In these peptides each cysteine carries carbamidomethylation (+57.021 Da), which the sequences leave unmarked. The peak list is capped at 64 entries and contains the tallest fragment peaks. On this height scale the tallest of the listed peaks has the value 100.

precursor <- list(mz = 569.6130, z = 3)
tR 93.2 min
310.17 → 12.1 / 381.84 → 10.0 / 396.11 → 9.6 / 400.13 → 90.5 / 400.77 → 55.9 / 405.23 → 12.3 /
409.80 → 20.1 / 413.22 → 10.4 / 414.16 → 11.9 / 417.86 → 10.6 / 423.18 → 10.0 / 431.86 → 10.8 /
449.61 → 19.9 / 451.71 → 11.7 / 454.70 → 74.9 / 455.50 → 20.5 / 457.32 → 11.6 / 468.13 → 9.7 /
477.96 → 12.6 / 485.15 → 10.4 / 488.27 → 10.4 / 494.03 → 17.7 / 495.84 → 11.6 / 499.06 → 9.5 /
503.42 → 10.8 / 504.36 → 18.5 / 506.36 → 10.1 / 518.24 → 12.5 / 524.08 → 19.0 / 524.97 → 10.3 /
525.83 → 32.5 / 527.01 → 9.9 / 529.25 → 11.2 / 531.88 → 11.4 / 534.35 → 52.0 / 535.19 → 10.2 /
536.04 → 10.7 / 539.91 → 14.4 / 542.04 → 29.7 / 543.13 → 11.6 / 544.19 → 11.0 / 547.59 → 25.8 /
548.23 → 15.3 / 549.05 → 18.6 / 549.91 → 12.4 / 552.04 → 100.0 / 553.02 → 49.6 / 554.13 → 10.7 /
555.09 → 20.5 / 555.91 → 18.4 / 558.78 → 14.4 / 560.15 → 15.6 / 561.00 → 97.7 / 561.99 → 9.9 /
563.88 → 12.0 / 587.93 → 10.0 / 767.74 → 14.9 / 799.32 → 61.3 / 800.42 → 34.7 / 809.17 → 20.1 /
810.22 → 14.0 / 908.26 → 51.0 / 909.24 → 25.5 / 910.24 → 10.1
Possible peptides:
* TM[Oxidation]CDVWVPVVESLR (0.90)
Mods: oxidation on M2 | Formula: C74H119N19O23S2 | Calculated mass: 1705.8168 Da | Mass error: +0.2 ppm | Intensity explained: 28% | Bonds covered: 4 of 13 | Taxon: Escherichia coli | Measured neutral mass: 1705.817 Da
Marked peaks: y7 = 799.32, y7(2+) = 400.13, y8(2+) = 449.61, b4 = 524.08, b6 = 809.17, b7 = 908.26, b7(2+) = 454.70, b8(2+) = 503.42, y7 13C = 800.42, b7 13C = 909.24

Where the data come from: The biological material was derived from Escherichia coli. The sample: method: C18 nanoLC, Orbitrap Fusion Lumos, positive mode, DDA CID. Proteolytic enzyme: trypsin. Fragmentation was carried out by CID. Expect fragment mass errors of up to 0.5 m/z.